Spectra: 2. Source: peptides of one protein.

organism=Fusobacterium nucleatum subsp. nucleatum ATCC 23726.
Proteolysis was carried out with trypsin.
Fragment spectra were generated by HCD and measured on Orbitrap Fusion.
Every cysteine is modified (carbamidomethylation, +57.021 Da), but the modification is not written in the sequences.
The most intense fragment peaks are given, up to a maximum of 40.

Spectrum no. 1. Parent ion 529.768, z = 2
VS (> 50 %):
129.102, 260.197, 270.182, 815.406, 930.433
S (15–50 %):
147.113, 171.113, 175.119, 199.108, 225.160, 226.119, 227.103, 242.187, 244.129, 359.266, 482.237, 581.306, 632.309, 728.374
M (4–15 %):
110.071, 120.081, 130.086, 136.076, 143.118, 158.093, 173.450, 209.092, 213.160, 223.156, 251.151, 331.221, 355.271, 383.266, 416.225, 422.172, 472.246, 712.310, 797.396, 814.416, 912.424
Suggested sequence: KDSFVSYGR [very high]
Fragment ions:
120.081  immonium F
136.076  immonium Y
158.093  y1-NH3
175.119  y1
226.119  b2-H2O
227.103  b2-NH3
244.129  b2
482.237  y4
581.306  y5
728.374  y6
797.396  y7-H2O
815.406  y7
912.424  y8-H2O
930.433  y8

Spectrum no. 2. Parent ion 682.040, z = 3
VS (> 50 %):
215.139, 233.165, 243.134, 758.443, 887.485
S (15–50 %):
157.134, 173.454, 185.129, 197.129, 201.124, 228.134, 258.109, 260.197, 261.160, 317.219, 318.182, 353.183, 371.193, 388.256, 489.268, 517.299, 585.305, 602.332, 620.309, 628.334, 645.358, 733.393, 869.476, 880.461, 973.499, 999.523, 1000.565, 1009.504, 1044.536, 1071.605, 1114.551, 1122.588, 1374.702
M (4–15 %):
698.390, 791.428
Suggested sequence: LFGVANLEEAIELQEAGIK [very high]
Fragment ions:
157.134  int AI-CO
185.129  int AI
215.139  int LE-CO
228.134  int NL
233.165  a2
243.134  int LE
258.109  int QE
260.197  y2
261.160  b2
317.219  y3
318.182  b3
353.183  int ELQ-H2O
371.193  int ELQ
388.256  y4
517.299  y5
585.305  b6-NH3
602.332  b6
628.334  y6-NH3
645.358  y6
698.390  b7-NH3
758.443  y7
869.476  y8-H2O
887.485  y8
973.499  b9
1000.565  y9
1044.536  b10
1071.605  y10

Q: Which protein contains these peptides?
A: Alanine racemase (alr, Q8RGA2).

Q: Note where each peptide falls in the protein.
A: LFGVANLEEAIELQEAGIK (55-73), KDSFVSYGR (245-253).

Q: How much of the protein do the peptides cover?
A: Residue count: 28 covered of 354 total (8%).